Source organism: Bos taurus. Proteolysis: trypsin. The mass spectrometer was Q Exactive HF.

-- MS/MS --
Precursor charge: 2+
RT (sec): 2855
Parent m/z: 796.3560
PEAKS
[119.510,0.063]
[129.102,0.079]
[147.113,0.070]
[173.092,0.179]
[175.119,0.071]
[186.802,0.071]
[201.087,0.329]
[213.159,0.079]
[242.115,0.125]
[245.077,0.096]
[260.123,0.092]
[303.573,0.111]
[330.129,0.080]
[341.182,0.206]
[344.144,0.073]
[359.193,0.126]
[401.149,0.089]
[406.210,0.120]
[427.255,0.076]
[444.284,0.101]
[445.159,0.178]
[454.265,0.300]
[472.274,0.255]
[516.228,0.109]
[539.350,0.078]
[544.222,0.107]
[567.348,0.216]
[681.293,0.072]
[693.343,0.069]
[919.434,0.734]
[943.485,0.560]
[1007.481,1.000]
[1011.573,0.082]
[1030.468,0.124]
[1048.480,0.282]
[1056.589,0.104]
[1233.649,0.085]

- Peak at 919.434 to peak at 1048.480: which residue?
  The peaks are 129.046 apart, matching glutamate (E) with residue mass 129.043.

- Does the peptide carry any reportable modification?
  Yes, this peptide carries propionamide on C9.

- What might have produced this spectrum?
  AEEDVEPEC(pam)IMQK
Confidence: confident, 99%
Not ruled out: none found

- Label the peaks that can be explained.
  {"129.10": "y1-H2O", "147.11": "y1", "173.09": "a2", "201.09": "b2", "330.13": "b3", "344.14": "int. EDV", "401.15": "int. PEC(pam)", "406.21": "y3", "445.16": "b4", "516.23": "y8-NH3++", "544.22": "b5", "693.34": "y5", "919.43": "y7", "1030.47": "y8-H2O", "1048.48": "y8"}
Probably co-isolated: TGTVLIPGTTQM(ox)TQK, 2+, precursor 796.42. Ions: b3 260.12, b4 359.19, b5 472.27, y9 1007.48, y11 1233.65